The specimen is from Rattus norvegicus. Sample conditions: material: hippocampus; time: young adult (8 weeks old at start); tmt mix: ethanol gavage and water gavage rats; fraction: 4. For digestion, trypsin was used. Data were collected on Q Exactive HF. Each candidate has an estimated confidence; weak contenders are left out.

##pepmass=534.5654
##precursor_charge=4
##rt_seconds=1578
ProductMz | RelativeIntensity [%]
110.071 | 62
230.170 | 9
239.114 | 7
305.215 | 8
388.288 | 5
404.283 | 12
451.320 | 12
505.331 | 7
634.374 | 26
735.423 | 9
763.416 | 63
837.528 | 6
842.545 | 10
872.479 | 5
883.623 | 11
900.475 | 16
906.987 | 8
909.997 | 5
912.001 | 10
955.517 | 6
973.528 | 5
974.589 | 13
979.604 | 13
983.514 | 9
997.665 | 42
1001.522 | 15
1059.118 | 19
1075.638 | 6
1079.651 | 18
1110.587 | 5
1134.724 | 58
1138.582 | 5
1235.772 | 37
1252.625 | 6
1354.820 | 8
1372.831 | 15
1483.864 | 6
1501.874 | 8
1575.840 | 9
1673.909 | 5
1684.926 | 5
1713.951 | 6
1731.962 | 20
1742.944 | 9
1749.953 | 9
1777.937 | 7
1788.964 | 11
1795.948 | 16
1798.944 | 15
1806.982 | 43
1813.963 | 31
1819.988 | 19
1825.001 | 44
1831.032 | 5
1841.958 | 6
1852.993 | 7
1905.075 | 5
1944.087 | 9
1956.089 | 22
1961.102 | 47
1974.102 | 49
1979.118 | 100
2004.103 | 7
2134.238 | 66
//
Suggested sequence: (+304.21)-VTEEHTHNK(+304.21)K(+304.21)
Posterior probability: 0.99
Modifications: a TMTpro tag on the N-terminus, a TMTpro tag on K9 and a TMTpro tag on K10 | Formula: C75[13C]21H158N20[15N]6O27 | Calculated mass: 2134.2316 Da | Explained intensity: 42% | Backbone bonds with an ion: 9 of 9 | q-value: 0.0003 | Protein match: TNF alpha induced protein 8 like 3 (Tnfaip8l3, F1LX20) | Organism: Rattus norvegicus | Precursor neutral mass: 2134.232 Da
Assignments: 763.416 b4, 110.071 immonium H, 1134.724 y4, 997.665 y3, 1235.772 y5, 634.374 b3, 1731.962 y9, 900.475 b5, 1001.522 b6, 1372.831 y6, 451.320 y1, 404.283 b1, 883.623 y2, 735.423 a4, 983.514 b6-H2O, 1354.820 y6-H2O, 1501.874 y7, 305.215 cleaved tag, 505.331 b2, 1483.864 y7-H2O, 1713.951 y9-H2O, 1252.625 b8, 1684.926 b9, 973.528 a6, 1110.587 a7, 1138.582 b7, 872.479 a5